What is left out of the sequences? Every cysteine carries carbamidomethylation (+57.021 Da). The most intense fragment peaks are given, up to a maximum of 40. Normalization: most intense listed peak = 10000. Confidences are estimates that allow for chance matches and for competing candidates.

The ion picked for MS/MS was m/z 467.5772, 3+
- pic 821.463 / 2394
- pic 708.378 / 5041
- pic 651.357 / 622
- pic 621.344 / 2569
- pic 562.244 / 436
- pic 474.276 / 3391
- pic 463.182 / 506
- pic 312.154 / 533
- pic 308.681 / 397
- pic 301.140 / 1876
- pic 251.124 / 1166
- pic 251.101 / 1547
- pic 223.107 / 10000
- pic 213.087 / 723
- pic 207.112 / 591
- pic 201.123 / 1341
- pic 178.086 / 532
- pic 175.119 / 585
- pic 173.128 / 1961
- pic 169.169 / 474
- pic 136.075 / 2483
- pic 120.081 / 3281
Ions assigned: y1 +R at 175.119, y3 +GK[GG] at 474.276, y4 +F at 621.344, y5 +S at 708.378, y6 +L at 821.463, b2 +SY at 251.101, b4-H2O at 463.182, b5-H2O at 562.244, a2 at 223.107, TV-CO internal at 173.128, TV internal at 201.123, F immonium at 120.081, Y immonium at 136.075
Top candidate: SYETVLSFGK[GG]R
Confidence in the match: high
PTMs: a diglycine remnant of ubiquitin on K10
Monoisotopic mass: 1399.7096 Da
Error: +0.1 ppm
Matched intensity: 84%
Bond coverage: 6 of 10
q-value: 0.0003
Protein: Receptor expression-enhancing protein 4 (REEP4, Q9H6H4)
Location: 114-124
Neutral mass: 1399.710 Da
Order taken from the database: S1-Y2, E3-V5, G9-K10

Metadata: The sample was sourced from Homo sapiens. Experimental condition: strain: HCT116; material: cells; health: colon carcinoma; treatment: untreated; dose: 0 M; time: 0 min; extract: di-Gly peptide enrichment of TUBE-captured ubiquitylated proteins. Digestion was done with trypsin. Data acquired on Q Exactive.